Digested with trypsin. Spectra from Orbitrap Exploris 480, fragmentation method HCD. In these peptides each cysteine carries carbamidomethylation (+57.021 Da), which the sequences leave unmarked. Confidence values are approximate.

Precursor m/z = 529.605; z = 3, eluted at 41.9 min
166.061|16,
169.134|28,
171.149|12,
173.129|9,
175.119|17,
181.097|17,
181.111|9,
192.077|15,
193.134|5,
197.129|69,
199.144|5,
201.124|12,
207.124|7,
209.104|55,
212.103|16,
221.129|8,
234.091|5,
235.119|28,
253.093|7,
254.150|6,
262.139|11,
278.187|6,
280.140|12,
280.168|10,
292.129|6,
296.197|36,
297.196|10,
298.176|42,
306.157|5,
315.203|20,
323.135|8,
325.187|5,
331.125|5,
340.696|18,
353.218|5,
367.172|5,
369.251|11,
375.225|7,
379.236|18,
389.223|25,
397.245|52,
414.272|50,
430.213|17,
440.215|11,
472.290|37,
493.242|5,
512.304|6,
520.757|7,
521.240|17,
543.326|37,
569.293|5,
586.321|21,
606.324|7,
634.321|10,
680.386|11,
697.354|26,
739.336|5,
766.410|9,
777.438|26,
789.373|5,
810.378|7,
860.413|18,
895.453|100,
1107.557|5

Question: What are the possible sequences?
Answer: AHASLSGADPHAPLSR
Match probability: 99%

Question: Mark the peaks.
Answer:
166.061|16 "?",
169.134|28 "?",
171.149|12 "?",
173.129|9 "?",
175.119|17 "y1",
181.097|17 "?",
181.111|9 "a2",
192.077|15 "?",
193.134|5 "?",
197.129|69 "?",
199.144|5 "?",
201.124|12 "?",
207.124|7 "?",
209.104|55 "b2",
212.103|16 "?",
221.129|8 "?",
234.091|5 "?",
235.119|28 "?",
253.093|7 "?",
254.150|6 "?",
262.139|11 "?",
278.187|6 "?",
280.140|12 "b3",
280.168|10 "internal PLS-H2O",
292.129|6 "?",
296.197|36 "?",
297.196|10 "?",
298.176|42 "internal PLS",
306.157|5 "internal PHA",
315.203|20 "?",
323.135|8 "?",
325.187|5 "?",
331.125|5 "internal SGAD",
340.696|18 "y6^2",
353.218|5 "?",
367.172|5 "b4",
369.251|11 "?",
375.225|7 "?",
379.236|18 "?",
389.223|25 "y7^2",
397.245|52 "?",
414.272|50 "?",
430.213|17 "?",
440.215|11 "?",
472.290|37 "y4",
493.242|5 "?",
512.304|6 "?",
520.757|7 "?",
521.240|17 "?",
543.326|37 "y5",
569.293|5 "?",
586.321|21 "?",
606.324|7 "?",
634.321|10 "?",
680.386|11 "y6",
697.354|26 "?",
739.336|5 "?",
766.410|9 "?",
777.438|26 "y7",
789.373|5 "?",
810.378|7 "b9",
860.413|18 "?",
895.453|100 "?",
1107.557|5 "y11"

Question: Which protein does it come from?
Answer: PX domain-containing protein (A0A8R2C8T5), residues 296 to 311.

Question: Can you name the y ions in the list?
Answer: y1, y4, y5, y6, y7 and y11.

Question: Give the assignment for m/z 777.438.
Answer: m/z 777.438, ion y7, the last 7 residues (PHAPLSR), charge 1+.